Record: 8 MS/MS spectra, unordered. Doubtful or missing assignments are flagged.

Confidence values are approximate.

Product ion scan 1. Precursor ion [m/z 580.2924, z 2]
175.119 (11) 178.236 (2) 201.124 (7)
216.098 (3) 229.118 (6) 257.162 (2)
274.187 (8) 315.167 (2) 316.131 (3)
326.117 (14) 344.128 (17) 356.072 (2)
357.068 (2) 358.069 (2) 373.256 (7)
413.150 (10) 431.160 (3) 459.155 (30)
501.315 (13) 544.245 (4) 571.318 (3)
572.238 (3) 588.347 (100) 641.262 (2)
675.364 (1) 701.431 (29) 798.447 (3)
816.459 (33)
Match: C[Pyro-carbamidomethyl]SLDISQVVR (more likely than not, 70%)
Neutral mass: 1158.570 Da
Labelled peaks:
175.119 (11)[y1] 178.236 (2)[?] 201.124 (7)[int SL]
216.098 (3)[int SQ] 229.118 (6)[int LD] 257.162 (2)[y2-NH3]
274.187 (8)[y2] 315.167 (2)[int SQV] 316.131 (3)[a3]
326.117 (14)[b3-H2O] 344.128 (17)[b3] 356.072 (2)[?]
357.068 (2)[?] 358.069 (2)[?] 373.256 (7)[y3]
413.150 (10)[?] 431.160 (3)[a4] 459.155 (30)[b4]
501.315 (13)[y4] 544.245 (4)[a5] 571.318 (3)[y5-NH3]
572.238 (3)[b5] 588.347 (100)[y5] 641.262 (2)[b6-H2O]
675.364 (1)[?] 701.431 (29)[y6] 798.447 (3)[y7-H2O]
816.459 (33)[y7]

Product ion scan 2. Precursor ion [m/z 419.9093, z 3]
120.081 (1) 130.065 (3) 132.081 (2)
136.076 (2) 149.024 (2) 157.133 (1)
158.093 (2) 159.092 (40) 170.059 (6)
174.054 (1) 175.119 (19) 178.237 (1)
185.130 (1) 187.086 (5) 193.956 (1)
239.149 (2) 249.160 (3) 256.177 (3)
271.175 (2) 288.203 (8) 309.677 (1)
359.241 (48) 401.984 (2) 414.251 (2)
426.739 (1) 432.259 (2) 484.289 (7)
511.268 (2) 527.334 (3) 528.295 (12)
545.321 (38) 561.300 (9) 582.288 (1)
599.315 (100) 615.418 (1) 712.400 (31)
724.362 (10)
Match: VRLDDLWALR via the M+1 peak (almost certain, 99%)
Formula: C57H93N17O15
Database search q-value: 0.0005
Neutral mass: 1256.706 Da (M+1 peak)
Labelled peaks:
120.081 (1)[b2-NH3++] 130.065 (3)[?] 132.081 (2)[?]
136.076 (2)[?] 149.024 (2)[?] 157.133 (1)[int AL-CO]
158.093 (2)[y1-NH3] 159.092 (40)[Imm-W] 170.059 (6)[?]
174.054 (1)[?] 175.119 (19)[y1] 178.237 (1)[?]
185.130 (1)[int AL] 187.086 (5)[?] 193.956 (1)[?]
239.149 (2)[b2-NH3] 249.160 (3)[?] 256.177 (3)[b2]
271.175 (2)[y2-NH3] 288.203 (8)[y2] 309.677 (1)[?]
359.241 (48)[y3] 401.984 (2)[?] 414.251 (2)[?]
426.739 (1)[?] 432.259 (2)[?] 484.289 (7)[b4]
511.268 (2)[?] 527.334 (3)[?] 528.295 (12)[y4-NH3]
545.321 (38)[y4] 561.300 (9)[?] 582.288 (1)[b5-NH3]
599.315 (100)[b5] 615.418 (1)[?] 712.400 (31)[b6]
724.362 (10)[?]

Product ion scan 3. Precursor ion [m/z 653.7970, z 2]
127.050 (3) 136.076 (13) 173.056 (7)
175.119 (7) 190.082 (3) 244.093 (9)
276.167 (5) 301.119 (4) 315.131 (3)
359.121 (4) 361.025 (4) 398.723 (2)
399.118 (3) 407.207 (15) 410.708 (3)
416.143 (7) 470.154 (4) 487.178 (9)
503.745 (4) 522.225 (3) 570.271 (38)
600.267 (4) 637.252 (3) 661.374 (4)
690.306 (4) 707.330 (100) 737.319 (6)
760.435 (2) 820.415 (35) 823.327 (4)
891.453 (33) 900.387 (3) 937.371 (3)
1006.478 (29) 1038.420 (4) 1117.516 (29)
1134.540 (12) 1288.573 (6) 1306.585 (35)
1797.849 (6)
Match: GDQDAIHYMTR (almost certain, 99%)
Formula: C54H83N17O19S
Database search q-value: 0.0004
Neutral mass: 1305.579 Da
Labelled peaks:
127.050 (3)[?] 136.076 (13)[Imm-Y] 173.056 (7)[b2]
175.119 (7)[y1] 190.082 (3)[?] 244.093 (9)[int DQ]
276.167 (5)[y2] 301.119 (4)[b3] 315.131 (3)[int QDA]
359.121 (4)[int DQD] 361.025 (4)[?] 398.723 (2)[?]
399.118 (3)[b4-NH3] 407.207 (15)[y3] 410.708 (3)[y6++]
416.143 (7)[b4] 470.154 (4)[b5-NH3] 487.178 (9)[b5]
503.745 (4)[y8++] 522.225 (3)[?] 570.271 (38)[y4]
600.267 (4)[b6] 637.252 (3)[?] 661.374 (4)[?]
690.306 (4)[y5-NH3] 707.330 (100)[y5] 737.319 (6)[b7]
760.435 (2)[?] 820.415 (35)[y6] 823.327 (4)[?]
891.453 (33)[y7] 900.387 (3)[b8] 937.371 (3)[?]
1006.478 (29)[y8] 1038.420 (4)[?] 1117.516 (29)[y9-NH3]
1134.540 (12)[y9] 1288.573 (6)[?] 1306.585 (35)[parent]
1797.849 (6)[?]

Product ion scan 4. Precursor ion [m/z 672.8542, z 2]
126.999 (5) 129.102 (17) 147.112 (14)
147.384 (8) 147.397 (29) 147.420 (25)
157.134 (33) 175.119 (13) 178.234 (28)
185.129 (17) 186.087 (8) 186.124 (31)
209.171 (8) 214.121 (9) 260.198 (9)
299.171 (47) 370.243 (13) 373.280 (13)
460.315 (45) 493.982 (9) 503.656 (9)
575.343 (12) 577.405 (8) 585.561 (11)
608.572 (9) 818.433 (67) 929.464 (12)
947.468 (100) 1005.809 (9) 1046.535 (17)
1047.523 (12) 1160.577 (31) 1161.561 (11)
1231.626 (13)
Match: IANVENEN[Deamidated]SLLK (highly likely, 95%)
Formula: C57H97N15O22
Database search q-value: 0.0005
Organism: Trichoplusia ni
Neutral mass: 1343.694 Da
Labelled peaks:
126.999 (5)[?] 129.102 (17)[y1-H2O] 147.112 (14)[y1]
147.384 (8)[?] 147.397 (29)[?] 147.420 (25)[?]
157.134 (33)[a2] 175.119 (13)[?] 178.234 (28)[?]
185.129 (17)[b2] 186.087 (8)[int AN] 186.124 (31)[int NV-CO]
209.171 (8)[?] 214.121 (9)[int NV] 260.198 (9)[y2]
299.171 (47)[b3] 370.243 (13)[?] 373.280 (13)[y3]
460.315 (45)[y4] 493.982 (9)[?] 503.656 (9)[?]
575.343 (12)[y5] 577.405 (8)[?] 585.561 (11)[?]
608.572 (9)[?] 818.433 (67)[y7] 929.464 (12)[y8-H2O]
947.468 (100)[y8] 1005.809 (9)[?] 1046.535 (17)[y9]
1047.523 (12)[?] 1160.577 (31)[y10] 1161.561 (11)[?]
1231.626 (13)[y11]

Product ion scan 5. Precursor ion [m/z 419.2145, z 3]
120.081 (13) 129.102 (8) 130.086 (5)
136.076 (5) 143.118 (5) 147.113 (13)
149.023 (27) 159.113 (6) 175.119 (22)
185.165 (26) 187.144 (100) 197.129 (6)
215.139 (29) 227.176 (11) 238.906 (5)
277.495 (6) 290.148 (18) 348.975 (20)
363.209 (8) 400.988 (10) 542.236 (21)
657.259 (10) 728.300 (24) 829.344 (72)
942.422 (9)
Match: TLVLTADHDDR (almost certain, 99%)
Formula: C52H86N16O20
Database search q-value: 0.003
Neutral mass: 1254.622 Da
Labelled peaks:
120.081 (13)[?] 129.102 (8)[?] 130.086 (5)[?]
136.076 (5)[?] 143.118 (5)[?] 147.113 (13)[?]
149.023 (27)[?] 159.113 (6)[?] 175.119 (22)[y1]
185.165 (26)[?] 187.144 (100)[a2] 197.129 (6)[b2-H2O]
215.139 (29)[b2] 227.176 (11)[?] 238.906 (5)[?]
277.495 (6)[?] 290.148 (18)[y2] 348.975 (20)[?]
363.209 (8)[?] 400.988 (10)[?] 542.236 (21)[y4]
657.259 (10)[y5] 728.300 (24)[y6] 829.344 (72)[y7]
942.422 (9)[y8]

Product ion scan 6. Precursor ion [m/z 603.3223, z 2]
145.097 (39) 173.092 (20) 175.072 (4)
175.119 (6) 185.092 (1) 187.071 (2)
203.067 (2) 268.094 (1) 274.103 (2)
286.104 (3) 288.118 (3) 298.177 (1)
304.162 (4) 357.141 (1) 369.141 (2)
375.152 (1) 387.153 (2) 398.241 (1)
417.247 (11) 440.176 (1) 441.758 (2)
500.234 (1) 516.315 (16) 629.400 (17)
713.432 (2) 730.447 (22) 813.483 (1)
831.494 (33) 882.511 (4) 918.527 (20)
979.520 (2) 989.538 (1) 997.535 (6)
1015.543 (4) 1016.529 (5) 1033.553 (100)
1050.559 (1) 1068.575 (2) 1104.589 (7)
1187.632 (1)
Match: TAN[Deamidated]STTLVIER (almost certain, 99%)
Formula: C50H88N14O20
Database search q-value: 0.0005
Neutral mass: 1204.630 Da
Labelled peaks:
145.097 (39)[a2] 173.092 (20)[b2] 175.072 (4)[int N[Deamidated]S-CO]
175.119 (6)[y1] 185.092 (1)[?] 187.071 (2)[int AN[Deamidated]]
203.067 (2)[int N[Deamidated]S] 268.094 (1)[?] 274.103 (2)[int AN[Deamidated]S]
286.104 (3)[?] 288.118 (3)[b3] 298.177 (1)[?]
304.162 (4)[y2] 357.141 (1)[b4-H2O] 369.141 (2)[?]
375.152 (1)[b4] 387.153 (2)[?] 398.241 (1)[?]
417.247 (11)[y3] 440.176 (1)[?] 441.758 (2)[?]
500.234 (1)[?] 516.315 (16)[y4] 629.400 (17)[y5]
713.432 (2)[?] 730.447 (22)[y6] 813.483 (1)[y7-H2O]
831.494 (33)[y7] 882.511 (4)[?] 918.527 (20)[y8]
979.520 (2)[?] 989.538 (1)[?] 997.535 (6)[?]
1015.543 (4)[y9-H2O] 1016.529 (5)[y9-NH3] 1033.553 (100)[y9]
1050.559 (1)[?] 1068.575 (2)[?] 1104.589 (7)[y10]
1187.632 (1)[?]

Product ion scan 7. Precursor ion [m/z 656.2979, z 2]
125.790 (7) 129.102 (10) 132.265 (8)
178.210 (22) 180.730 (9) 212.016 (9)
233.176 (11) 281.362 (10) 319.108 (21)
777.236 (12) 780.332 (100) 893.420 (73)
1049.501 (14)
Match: C[Carbamidomethyl]TGVIGTTDC[Carbamidomethyl]AR via the M+1 peak (highly likely, 90%)
Formula: C50H87N17O20S2
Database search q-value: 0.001
Organism: Trichoplusia ni
Neutral mass: 1310.581 Da (M+1 peak)
Labelled peaks:
125.790 (7)[?] 129.102 (10)[?] 132.265 (8)[?]
178.210 (22)[?] 180.730 (9)[?] 212.016 (9)[?]
233.176 (11)[?] 281.362 (10)[?] 319.108 (21)[b3]
777.236 (12)[?] 780.332 (100)[y7] 893.420 (73)[y8]
1049.501 (14)[y10]

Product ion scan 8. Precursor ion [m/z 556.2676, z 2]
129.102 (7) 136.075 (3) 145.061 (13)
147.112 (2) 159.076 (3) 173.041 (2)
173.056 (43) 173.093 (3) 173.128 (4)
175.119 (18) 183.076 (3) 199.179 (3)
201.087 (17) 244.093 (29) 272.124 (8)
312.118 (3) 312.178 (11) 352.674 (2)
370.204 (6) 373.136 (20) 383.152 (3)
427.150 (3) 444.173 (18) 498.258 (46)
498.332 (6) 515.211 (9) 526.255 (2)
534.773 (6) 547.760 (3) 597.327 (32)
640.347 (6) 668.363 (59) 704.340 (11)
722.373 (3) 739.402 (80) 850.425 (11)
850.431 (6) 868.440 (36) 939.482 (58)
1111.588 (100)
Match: [Carbamyl]-EAEAAVWHR (highly likely, 90%)
Formula: C48H70N16O15
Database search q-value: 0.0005
Organism: Trichoplusia ni
Neutral mass: 1110.521 Da
Labelled peaks:
129.102 (7)[?] 136.075 (3)[?] 145.061 (13)[a1]
147.112 (2)[?] 159.076 (3)[?] 173.041 (2)[?]
173.056 (43)[b1] 173.093 (3)[int AE-CO] 173.128 (4)[?]
175.119 (18)[y1] 183.076 (3)[int AE-H2O] 199.179 (3)[?]
201.087 (17)[int AE] 244.093 (29)[b2] 272.124 (8)[int AEA]
312.118 (3)[?] 312.178 (11)[y2] 352.674 (2)[?]
370.204 (6)[y6++] 373.136 (20)[b3] 383.152 (3)[?]
427.150 (3)[?] 444.173 (18)[b4] 498.258 (46)[y3]
498.332 (6)[?] 515.211 (9)[b5] 526.255 (2)[?]
534.773 (6)[?] 547.760 (3)[parent-NH3++] 597.327 (32)[y4]
640.347 (6)[?] 668.363 (59)[y5] 704.340 (11)[?]
722.373 (3)[y6-NH3] 739.402 (80)[y6] 850.425 (11)[?]
850.431 (6)[y7-H2O] 868.440 (36)[y7] 939.482 (58)[y8]
1111.588 (100)[?]

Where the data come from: The study covers Spodoptera frugiperda and Trichoplusia ni. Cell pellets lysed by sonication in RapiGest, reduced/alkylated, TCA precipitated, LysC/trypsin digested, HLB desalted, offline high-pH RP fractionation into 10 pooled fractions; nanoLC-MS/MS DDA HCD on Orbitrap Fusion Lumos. For digestion, trypsin was used. The peak lists were processed by MaxQuant, which moves fragments of known charge to their 1+ m/z.